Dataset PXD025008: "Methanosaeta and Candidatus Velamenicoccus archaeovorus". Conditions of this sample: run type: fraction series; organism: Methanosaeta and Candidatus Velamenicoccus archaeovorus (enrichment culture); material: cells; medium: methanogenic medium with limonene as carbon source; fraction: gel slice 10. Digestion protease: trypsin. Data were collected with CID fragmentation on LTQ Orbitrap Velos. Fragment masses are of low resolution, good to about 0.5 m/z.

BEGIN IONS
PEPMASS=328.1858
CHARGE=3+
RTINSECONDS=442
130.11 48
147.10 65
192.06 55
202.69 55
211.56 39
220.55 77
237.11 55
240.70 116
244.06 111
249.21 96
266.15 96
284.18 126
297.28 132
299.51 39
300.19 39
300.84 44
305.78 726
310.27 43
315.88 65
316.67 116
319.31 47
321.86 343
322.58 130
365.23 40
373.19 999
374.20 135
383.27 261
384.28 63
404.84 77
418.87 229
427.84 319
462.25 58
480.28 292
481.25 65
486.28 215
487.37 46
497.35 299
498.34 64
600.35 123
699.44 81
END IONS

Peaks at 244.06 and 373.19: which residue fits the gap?
The gap amounts to 129.13; the matching residue is glutamate (E) at residue mass 129.04.

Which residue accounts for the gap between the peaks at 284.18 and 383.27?
Difference 99.09, in line with valine (V) (residue mass 99.07).

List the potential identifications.
RSELNVHK (prob. 0.99)

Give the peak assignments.
147.10: y1 +K | 284.18: y2 +H | 383.27: y3 +V | 497.35: y4 +N | 249.21: y4^2 | 305.78: y5^2 +L | 244.06: b2 +RS | 373.19: b3 +E | 486.28: b4 +L | 600.35: b5 +N | 300.84: b5^2 | 699.44: b6 +V | 418.87: b7^2 +H | 130.11: y1-NH3 | 266.15: y2-H2O | 365.23: y3-H2O | 480.28: y4-NH3 | 404.84: y7-H2O^2 | 321.86: prec-H2O^3 | 374.20: b3 13C | 384.28: y3 13C | 481.25: y4-NH3 13C | 487.37: b4 13C | 498.34: y4 13C

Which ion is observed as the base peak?
The peak at m/z 373.19 comes from b3, that is, the first 3 residues (RSE), charge 1+.

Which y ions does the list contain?
y1, y2, y3, y4 and y5.

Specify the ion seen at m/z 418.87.
Peak m/z 418.87 -> b7^2: the first 7 residues (RSELNVH), charge 2+.

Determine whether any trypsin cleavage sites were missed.
1 in total, after R1.